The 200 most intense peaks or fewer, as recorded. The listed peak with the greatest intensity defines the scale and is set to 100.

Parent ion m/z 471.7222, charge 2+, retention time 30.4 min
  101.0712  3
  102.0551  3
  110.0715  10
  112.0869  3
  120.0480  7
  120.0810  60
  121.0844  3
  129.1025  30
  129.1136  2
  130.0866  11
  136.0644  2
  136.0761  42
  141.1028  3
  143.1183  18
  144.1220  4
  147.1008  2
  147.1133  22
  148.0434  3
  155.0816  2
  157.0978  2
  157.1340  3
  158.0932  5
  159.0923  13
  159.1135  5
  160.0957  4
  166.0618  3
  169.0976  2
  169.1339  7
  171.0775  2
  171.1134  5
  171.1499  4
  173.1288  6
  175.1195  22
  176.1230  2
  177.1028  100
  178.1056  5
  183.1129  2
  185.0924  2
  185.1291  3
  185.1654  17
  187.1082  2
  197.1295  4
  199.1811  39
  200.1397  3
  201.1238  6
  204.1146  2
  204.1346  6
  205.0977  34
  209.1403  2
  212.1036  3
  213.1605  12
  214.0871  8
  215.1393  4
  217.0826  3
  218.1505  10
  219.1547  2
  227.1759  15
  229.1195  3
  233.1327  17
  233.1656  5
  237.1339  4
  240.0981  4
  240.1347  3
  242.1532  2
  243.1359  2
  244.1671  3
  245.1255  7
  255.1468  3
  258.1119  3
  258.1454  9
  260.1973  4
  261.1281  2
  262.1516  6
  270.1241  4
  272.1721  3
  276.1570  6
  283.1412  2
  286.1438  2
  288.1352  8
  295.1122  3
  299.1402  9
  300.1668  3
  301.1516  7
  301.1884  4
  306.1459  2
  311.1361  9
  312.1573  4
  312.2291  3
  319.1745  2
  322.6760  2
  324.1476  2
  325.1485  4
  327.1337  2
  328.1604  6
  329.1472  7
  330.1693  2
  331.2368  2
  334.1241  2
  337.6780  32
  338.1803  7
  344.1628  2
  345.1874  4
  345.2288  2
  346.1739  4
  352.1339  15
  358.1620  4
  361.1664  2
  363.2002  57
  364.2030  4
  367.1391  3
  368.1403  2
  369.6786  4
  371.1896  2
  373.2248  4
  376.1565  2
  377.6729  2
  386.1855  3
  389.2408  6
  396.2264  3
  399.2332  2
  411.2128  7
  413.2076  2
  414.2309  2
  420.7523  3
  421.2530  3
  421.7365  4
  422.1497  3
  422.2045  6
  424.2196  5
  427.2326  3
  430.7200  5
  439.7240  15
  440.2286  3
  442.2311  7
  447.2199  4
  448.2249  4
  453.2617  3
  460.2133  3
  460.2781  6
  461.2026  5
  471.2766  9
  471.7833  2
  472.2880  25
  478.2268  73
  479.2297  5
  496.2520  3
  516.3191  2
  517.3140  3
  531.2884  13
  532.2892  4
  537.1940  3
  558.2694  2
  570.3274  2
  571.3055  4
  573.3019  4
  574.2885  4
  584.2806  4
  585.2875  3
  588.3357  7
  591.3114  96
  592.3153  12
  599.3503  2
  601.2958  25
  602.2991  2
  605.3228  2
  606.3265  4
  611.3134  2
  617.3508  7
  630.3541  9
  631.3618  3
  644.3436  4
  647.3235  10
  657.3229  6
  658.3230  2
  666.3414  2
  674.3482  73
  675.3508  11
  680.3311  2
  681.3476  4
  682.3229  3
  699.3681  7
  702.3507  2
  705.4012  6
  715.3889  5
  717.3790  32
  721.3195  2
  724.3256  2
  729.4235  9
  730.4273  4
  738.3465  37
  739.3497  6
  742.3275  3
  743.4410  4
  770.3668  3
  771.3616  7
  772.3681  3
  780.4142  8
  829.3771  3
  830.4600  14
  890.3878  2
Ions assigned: y1 = 175.1195; y2 = 262.1516; y3 = 363.2002; y4 = 478.2268; y5 = 591.3114; y6 = 738.3465; y6++ = 369.6786; b2 = 205.0977; b3 = 352.1339; y1-NH3 = 158.0932; y2-NH3 = 245.1255; y3-H2O = 345.1874; y3-NH3 = 346.1739; y4-H2O = 460.2133; y4-NH3 = 461.2026; y5-H2O = 573.3019; y5-NH3 = 574.2885; y6-CH4SO = 674.3482; y6-NH3 = 721.3195; y6-CH4SO++ = 337.6780; y6-NH3++ = 361.1664; b3-CH4SO = 288.1352; b3-H2O = 334.1241; a2 = 177.1028; precursor-CH4SO++ = 439.7240; internal ID-CO = 201.1238; internal DT = 217.0826; internal ID = 229.1195; internal M[Oxidation]I-CO = 233.1327; internal M[Oxidation]I = 261.1281; internal FM[Oxidation] = 295.1122; internal IDT-H2O = 312.1573; internal IDT = 330.1693; internal M[Oxidation]ID = 376.1565; immonium R-NH3 = 112.0869; immonium F = 120.0810; immonium R = 129.1136; immonium F isotope = 121.0844; y1 isotope = 176.1230; a2 isotope = 178.1056; y6-CH4SO++ isotope = 338.1803; y3 isotope = 364.2030; precursor-CH4SO++ isotope = 440.2286; y4 isotope = 479.2297; y5 isotope = 592.3153; y6-CH4SO isotope = 675.3508; y6 isotope = 739.3497
ID: GFM[Oxidation]IDTSR
Reliability: 0.99
Molecular formula: C39H63N11O14S
Share of listed intensity explained: 47%
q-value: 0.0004
Precursor neutral mass: 941.430 Da

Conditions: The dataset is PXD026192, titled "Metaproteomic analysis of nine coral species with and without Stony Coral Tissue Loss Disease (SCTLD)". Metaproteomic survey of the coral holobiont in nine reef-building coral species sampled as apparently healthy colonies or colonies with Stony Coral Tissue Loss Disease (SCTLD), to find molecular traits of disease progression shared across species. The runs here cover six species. The sample: organism: Pseudodiploria strigosa; material: coral nubbin (tissue with skeleton). Cleaved with trypsin. Instrument used: Orbitrap Fusion Lumos.